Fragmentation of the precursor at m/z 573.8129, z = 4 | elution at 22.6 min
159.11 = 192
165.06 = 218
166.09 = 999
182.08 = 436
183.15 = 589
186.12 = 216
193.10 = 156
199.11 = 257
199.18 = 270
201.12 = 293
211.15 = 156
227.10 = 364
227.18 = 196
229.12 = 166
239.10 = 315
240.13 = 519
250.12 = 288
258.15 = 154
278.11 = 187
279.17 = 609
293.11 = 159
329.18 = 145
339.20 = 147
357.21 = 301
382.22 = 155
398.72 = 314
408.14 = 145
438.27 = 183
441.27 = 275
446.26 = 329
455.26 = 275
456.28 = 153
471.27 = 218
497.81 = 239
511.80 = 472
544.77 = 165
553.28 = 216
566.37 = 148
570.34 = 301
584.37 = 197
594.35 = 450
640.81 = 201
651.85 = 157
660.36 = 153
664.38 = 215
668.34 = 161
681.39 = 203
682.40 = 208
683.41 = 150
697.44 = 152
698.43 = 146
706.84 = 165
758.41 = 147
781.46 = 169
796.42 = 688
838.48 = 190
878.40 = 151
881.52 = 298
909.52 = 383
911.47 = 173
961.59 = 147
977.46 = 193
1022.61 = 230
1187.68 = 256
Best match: KVEKVNYEDPEVARDKILF 0.90
Modifications: none
Elemental formula: C104H166N26O32
Error: +2.8 ppm
Explained intensity: 28%
Bond coverage: 6 of 18
Precursor neutral mass: 2291.222 Da
Order not shown by the fragments: K1-E3, K4-E8, P10-E11, V12-I17
Peak labels:
159.11 = 192 = unassigned
165.06 = 218 = unassigned
166.09 = 999 = y1
182.08 = 436 = unassigned
183.15 = 589 = unassigned
186.12 = 216 = unassigned
193.10 = 156 = unassigned
199.11 = 257 = unassigned
199.18 = 270 = unassigned
201.12 = 293 = unassigned
211.15 = 156 = b2-NH3
227.10 = 364 = unassigned
227.18 = 196 = unassigned
229.12 = 166 = unassigned
239.10 = 315 = unassigned
240.13 = 519 = unassigned
250.12 = 288 = unassigned
258.15 = 154 = unassigned
278.11 = 187 = unassigned
279.17 = 609 = y2
293.11 = 159 = unassigned
329.18 = 145 = unassigned
339.20 = 147 = b3-H2O
357.21 = 301 = b3
382.22 = 155 = unassigned
398.72 = 314 = unassigned
408.14 = 145 = int YED
438.27 = 183 = unassigned
441.27 = 275 = unassigned
446.26 = 329 = unassigned
455.26 = 275 = unassigned
456.28 = 153 = int VEKV
471.27 = 218 = int ARDK
497.81 = 239 = unassigned
511.80 = 472 = unassigned
544.77 = 165 = b9-NH3++
553.28 = 216 = b9++
566.37 = 148 = b5-H2O
570.34 = 301 = unassigned
584.37 = 197 = unassigned
594.35 = 450 = y10++
640.81 = 201 = unassigned
651.85 = 157 = y11++
660.36 = 153 = unassigned
664.38 = 215 = unassigned
668.34 = 161 = int PEVARD
681.39 = 203 = b6-NH3
682.40 = 208 = unassigned
683.41 = 150 = unassigned
697.44 = 152 = unassigned
698.43 = 146 = unassigned
706.84 = 165 = unassigned
758.41 = 147 = unassigned
781.46 = 169 = unassigned
796.42 = 688 = unassigned
838.48 = 190 = unassigned
878.40 = 151 = unassigned
881.52 = 298 = unassigned
909.52 = 383 = unassigned
911.47 = 173 = unassigned
961.59 = 147 = y8
977.46 = 193 = unassigned
1022.61 = 230 = unassigned
1187.68 = 256 = y10
Apparently also in the isolation window: RIPDVTVGAGY/2 at m/z 574.31, with 182.08 (y1) | 239.10 (y2) | 682.40 (b6) | 781.46 (b7) | 838.48 (b8) | 909.52 (b9)

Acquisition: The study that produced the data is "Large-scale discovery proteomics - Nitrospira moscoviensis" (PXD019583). This sample is of Nitrospira moscoviensis origin. Sample details: strain: M-1; genome: NZ_CP011801.1; material: cells; medium: NOB mineral salts medium with nitrite; setting: membrane bioreactor, steady state; extract: membrane protein fraction (DDM solubilised). Digestion of the proteins employed chymotrypsin. Mass spectrometer used: Q Exactive.